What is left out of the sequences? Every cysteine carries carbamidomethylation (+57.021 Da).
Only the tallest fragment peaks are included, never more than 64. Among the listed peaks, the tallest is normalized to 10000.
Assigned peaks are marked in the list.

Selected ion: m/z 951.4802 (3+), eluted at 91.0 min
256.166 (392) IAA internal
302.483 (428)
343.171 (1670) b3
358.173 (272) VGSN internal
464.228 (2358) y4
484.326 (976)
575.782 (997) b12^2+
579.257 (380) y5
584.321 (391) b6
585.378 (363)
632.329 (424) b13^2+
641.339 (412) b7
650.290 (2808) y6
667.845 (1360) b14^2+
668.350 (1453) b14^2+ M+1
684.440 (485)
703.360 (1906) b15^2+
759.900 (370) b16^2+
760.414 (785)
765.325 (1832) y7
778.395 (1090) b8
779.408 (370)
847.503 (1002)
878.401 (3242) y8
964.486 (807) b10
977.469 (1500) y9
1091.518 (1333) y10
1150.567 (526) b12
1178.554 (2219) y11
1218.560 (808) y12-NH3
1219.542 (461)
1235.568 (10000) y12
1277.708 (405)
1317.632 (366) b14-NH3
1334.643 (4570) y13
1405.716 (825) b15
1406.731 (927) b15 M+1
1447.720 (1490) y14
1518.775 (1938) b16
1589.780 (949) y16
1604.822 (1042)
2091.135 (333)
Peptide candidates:
* RADGIAGHSVGEIAALVGSNVIDADTGMR | secure
Formula: C118H198N38O42S

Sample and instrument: Species sampled: Microbacterium sp. Experimental condition: strain: HG3. Enzyme used for proteolysis: trypsin. The data come from Q Exactive HF.